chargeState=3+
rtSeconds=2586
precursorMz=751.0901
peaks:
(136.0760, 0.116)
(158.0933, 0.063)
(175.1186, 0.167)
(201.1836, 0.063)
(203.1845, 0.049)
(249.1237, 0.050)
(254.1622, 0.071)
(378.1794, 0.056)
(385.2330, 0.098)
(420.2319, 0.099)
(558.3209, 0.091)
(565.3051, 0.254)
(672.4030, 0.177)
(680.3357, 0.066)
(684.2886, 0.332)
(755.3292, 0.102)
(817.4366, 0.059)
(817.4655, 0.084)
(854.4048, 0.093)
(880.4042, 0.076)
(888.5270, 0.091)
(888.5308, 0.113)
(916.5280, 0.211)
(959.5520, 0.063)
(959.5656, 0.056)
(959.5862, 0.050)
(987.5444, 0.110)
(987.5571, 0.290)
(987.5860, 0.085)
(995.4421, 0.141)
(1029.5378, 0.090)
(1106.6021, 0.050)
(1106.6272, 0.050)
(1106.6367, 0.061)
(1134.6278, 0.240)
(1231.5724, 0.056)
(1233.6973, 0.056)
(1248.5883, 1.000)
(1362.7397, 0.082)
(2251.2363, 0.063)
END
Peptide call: [+304.2054]-DK[+304.2054]WLAPDGLIFPDR 0.90
Molecular formula: C91[13C]14H163N25[15N]2O27; Calculated mass: 2250.2622 Da; Matched intensity: 14%; Cleavages seen: 4 of 13; Source protein: Protein arginine N-methyltransferase 1 (Prmt1, Q9JIF0); Position in protein: 182-195; Taxon: Mus musculus; Neutral mass: 2250.248 Da
Peak annotations: 175.12 y1 | 817.47 y7 | 1029.54 y9 | 916.53 y13²⁺ | 420.23 b1 | 158.09 y1-NH3

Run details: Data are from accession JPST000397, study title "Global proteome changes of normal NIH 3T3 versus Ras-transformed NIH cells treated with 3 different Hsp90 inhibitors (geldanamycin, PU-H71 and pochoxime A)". Sample source (organism): Mus musculus. Conditions of this sample: material: cultured fibroblast cells; time: 24 h treatment; medium: DMEM with 10% fetal bovine serum; mixed in run: normal NIH-3T3 and Ras-transformed NIH-3T3 cells treated with vehicle (DMSO), geldanamycin, PU-H71 or pochoxime A. Digestion protease: trypsin. Measured on TripleTOF 5600.